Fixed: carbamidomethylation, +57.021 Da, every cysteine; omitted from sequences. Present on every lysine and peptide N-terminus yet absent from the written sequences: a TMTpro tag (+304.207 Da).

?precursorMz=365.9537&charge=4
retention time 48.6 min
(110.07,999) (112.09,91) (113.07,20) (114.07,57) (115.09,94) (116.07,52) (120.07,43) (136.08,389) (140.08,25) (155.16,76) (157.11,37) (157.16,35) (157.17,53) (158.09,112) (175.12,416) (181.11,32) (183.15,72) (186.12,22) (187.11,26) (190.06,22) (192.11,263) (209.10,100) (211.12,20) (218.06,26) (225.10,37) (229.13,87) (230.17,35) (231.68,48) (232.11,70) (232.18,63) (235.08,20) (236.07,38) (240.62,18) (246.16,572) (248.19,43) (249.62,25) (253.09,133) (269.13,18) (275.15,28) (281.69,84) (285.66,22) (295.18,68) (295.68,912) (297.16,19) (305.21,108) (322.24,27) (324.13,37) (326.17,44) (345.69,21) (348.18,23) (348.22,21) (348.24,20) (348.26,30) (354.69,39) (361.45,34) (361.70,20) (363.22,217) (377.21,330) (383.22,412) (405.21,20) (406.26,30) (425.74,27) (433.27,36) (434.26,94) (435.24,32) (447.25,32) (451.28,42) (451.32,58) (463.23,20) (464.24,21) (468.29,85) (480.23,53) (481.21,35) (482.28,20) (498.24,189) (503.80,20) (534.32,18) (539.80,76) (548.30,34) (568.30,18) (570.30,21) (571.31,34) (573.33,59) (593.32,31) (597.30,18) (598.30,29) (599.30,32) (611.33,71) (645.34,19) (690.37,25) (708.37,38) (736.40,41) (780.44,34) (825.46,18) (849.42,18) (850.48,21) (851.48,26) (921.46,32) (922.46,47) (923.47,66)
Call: ERYPLDHAR (confident, 99%)
Mods: only the fixed ones | Calculated monoisotopic mass: 1459.7857 Da | Matched intensity: 72% | Bond coverage: 8 of 8 | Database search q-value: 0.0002 | Protein match: Ribosome quality control complex subunit NEMF (NEMF, O60524) | Neutral mass: 1459.786 Da
Peak assignments: 175.12 y1, 246.16 y2, 383.22 y3, 192.11 y3^2, 498.24 y4, 249.62 y4^2, 611.33 y5, 708.37 y6, 354.69 y6^2, 434.26 b1, 295.68 b2^2, 377.21 b3^2, 850.48 b4, 425.74 b4^2, 482.28 b5^2, 539.80 b6^2, 157.11 y1-H2O, 158.09 y1-NH3, 229.13 y2-NH3, 480.23 y4-H2O, 481.21 y4-NH3, 240.62 y4-H2O^2, 593.32 y5-H2O, 297.16 y5-H2O^2, 690.37 y6-H2O, 345.69 y6-H2O^2, 573.33 b2-NH3, 736.40 b3-NH3, 406.26 a1, 361.45 precursor-H2O^4, 181.11 int(HA-CO), 209.10 int(HA), 225.10 int(DH-CO), 253.09 int(DH), 324.13 int(DHA), 326.17 int(PLD), 463.23 int(PLDH), 110.07 imm(H), 112.09 imm(R-NH3), 136.08 imm(Y), 305.21 tag ion, 361.70 precursor-H2O^4+i

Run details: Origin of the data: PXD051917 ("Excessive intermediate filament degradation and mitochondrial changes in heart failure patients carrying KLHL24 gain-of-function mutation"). The origin of the sample is Homo sapiens. The digesting enzyme was trypsin. Data were collected with HCD fragmentation on Orbitrap Exploris 480.